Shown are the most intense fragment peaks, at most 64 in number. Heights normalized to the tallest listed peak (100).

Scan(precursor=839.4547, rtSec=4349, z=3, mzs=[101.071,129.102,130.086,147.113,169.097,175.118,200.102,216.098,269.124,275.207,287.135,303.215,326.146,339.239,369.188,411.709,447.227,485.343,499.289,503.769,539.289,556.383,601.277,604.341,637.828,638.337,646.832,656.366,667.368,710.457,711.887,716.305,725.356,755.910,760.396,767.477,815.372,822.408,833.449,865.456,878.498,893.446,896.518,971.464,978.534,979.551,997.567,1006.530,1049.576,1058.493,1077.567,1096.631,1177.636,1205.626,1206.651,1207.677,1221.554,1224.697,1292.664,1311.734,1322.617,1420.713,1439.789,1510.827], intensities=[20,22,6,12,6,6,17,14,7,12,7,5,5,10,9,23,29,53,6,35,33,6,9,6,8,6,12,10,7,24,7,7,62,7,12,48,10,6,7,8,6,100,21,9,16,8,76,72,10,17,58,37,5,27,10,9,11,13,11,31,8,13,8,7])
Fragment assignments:
147.113 y1 +K
275.207 y2 +K
485.343 y4 +PI
556.383 y5 +A
710.457 y7 +PG
767.477 y8 +G
896.518 y9 +E
997.567 y10 +T
499.289 y10 2+
1096.631 y11 +V
1224.697 y12 +Q
1311.734 y13 +S
656.366 y13 2+
1439.789 y14 +Q
1510.827 y15 +A
755.910 y15 2+
369.188 b3 +[+27.9949]-SPR
725.356 b7
822.408 b8 +P
411.709 b8 2+
893.446 b9 +A
447.227 b9 2+
1006.530 b10 +I
503.769 b10 2+
1077.567 b11 +A
539.289 b11 2+
1205.626 b12 +Q
1292.664 b13 +S
646.832 b13 2+
1420.713 b14 +Q
760.396 b15 2+ +V
129.102 y1-H2O
130.086 y1-NH3
979.551 y10-H2O
1207.677 y12-NH3
604.341 y12-NH3 2+
711.887 y14-NH3 2+
637.828 b13-H2O 2+
865.456 a9
978.534 a10
1049.576 a11
1177.636 a12
833.449 precursor-H2O 3+
169.097 int(AP)
200.102 int(AQ)
216.098 int(QS)
269.124 int(AQS-H2O)
287.135 int(AQS)
339.239 int(PIK)
101.071 imm. Q
First choice: [+27.9949]-SPRPTSAPAIAQSQVTEGPGAPIKK, 75%; alternatively S[+27.9949]PRPTSAPAIAQSQVTEGPGAPIKK, 10%
The doubt is over which residue is modified.
Protein: Protein 4.1 (Epb41, P48193); Protein positions: 556-580; Taxon: Mus musculus

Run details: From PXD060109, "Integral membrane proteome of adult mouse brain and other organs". Derived from Mus musculus. Conditions of this sample: genotype: wild type; material: spleen; extract: integral membrane fraction (carbonate-extracted); time: adult. The digestion used trypsin.